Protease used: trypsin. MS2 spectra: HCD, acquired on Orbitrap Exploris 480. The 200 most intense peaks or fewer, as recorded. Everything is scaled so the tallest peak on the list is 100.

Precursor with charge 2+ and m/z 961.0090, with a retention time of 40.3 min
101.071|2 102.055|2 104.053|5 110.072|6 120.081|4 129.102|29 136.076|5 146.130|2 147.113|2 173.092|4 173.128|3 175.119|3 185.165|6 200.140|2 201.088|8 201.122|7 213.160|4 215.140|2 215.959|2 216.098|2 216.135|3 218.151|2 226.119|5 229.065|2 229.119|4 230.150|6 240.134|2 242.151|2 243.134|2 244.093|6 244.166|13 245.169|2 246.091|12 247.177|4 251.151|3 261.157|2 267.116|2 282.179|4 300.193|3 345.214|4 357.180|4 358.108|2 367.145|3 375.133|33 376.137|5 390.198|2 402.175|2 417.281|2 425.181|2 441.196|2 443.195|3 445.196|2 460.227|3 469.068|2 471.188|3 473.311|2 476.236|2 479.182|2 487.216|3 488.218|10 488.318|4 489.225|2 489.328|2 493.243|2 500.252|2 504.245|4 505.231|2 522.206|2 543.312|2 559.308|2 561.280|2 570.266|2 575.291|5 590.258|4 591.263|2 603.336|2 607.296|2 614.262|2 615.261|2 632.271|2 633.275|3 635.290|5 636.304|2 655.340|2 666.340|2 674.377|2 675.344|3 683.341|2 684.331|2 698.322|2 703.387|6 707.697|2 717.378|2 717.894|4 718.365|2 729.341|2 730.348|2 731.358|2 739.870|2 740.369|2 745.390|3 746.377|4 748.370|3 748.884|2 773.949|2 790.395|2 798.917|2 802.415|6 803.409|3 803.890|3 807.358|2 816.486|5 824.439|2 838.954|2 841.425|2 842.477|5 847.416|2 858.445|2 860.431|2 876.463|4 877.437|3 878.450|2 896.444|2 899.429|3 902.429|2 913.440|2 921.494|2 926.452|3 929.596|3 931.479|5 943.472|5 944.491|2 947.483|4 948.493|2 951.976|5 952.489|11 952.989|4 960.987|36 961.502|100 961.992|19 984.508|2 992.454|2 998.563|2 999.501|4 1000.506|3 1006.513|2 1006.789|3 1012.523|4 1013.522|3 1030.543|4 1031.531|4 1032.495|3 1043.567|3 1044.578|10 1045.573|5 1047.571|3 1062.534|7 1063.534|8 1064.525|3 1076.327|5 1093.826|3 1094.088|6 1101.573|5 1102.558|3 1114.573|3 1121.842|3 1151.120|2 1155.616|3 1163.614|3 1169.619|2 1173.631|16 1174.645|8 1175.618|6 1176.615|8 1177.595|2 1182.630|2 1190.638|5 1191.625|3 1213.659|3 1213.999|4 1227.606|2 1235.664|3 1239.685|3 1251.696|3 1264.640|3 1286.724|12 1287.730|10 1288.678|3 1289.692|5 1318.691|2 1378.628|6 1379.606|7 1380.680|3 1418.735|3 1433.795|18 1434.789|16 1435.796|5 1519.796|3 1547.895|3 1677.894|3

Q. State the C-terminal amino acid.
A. Lysine, i.e. K.

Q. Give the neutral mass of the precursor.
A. The neutral mass is 1920.003 Da, from (m/z − 1.00728) × 2.

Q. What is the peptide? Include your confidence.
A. MNEIFLEDILTEKTPK [99%]

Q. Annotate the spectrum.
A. {"147.113": "y1", "244.166": "y2", "345.214": "y3", "473.311": "y4", "816.486": "y7", "1173.631": "y10", "1286.724": "y11", "1433.795": "y12", "773.949": "y13^2", "246.091": "b2", "375.133": "b3", "488.218": "b4", "635.290": "b5", "748.370": "b6", "992.454": "b8", "129.102": "y1-H2O", "1155.616": "y10-H2O", "229.065": "b2-NH3", "358.108": "b3-NH3", "471.188": "b4-NH3", "460.227": "a4", "607.296": "a5", "952.489": "precursor-NH3^2", "357.180": "int(NEI)", "504.245": "int(NEIF)", "505.231": "int(FLED)", "102.055": "imm E", "104.053": "imm M", "120.081": "imm F", "245.169": "y2 iso1", "376.137": "b3 iso1", "489.225": "b4 iso1", "952.989": "precursor-NH3^2 iso1", "1174.645": "y10 iso1", "1287.730": "y11 iso1", "1434.789": "y12 iso1", "1435.796": "y12 iso2"}